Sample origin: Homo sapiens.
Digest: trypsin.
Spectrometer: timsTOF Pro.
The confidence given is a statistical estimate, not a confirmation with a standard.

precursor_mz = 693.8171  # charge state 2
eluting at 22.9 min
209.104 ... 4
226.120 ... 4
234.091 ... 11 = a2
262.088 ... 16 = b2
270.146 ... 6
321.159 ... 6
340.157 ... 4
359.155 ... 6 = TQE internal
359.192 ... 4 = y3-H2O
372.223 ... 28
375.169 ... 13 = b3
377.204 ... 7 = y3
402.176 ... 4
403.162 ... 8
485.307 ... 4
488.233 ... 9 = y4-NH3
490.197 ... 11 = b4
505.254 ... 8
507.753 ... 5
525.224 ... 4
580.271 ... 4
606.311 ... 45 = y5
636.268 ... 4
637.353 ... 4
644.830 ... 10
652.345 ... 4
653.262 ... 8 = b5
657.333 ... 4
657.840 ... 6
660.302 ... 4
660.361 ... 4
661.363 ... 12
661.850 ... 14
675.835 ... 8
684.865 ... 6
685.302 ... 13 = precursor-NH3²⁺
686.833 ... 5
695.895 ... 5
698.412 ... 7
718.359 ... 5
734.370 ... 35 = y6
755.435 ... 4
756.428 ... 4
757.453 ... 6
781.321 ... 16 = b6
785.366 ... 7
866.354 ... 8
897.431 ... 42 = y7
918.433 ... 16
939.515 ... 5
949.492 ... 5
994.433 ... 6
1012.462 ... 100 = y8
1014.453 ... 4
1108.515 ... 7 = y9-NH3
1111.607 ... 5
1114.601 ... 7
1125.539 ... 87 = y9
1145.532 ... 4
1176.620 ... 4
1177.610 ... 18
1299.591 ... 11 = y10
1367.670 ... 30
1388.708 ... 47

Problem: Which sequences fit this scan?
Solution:
1. SC[Propionamide]LDYQTQETK	confident

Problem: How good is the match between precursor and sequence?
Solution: The expected m/z is 693.8139, making the error +4.6 ppm.

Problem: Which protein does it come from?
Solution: A-kinase anchor protein 10, mitochondrial (AKAP10, O43572), residues 109 to 119.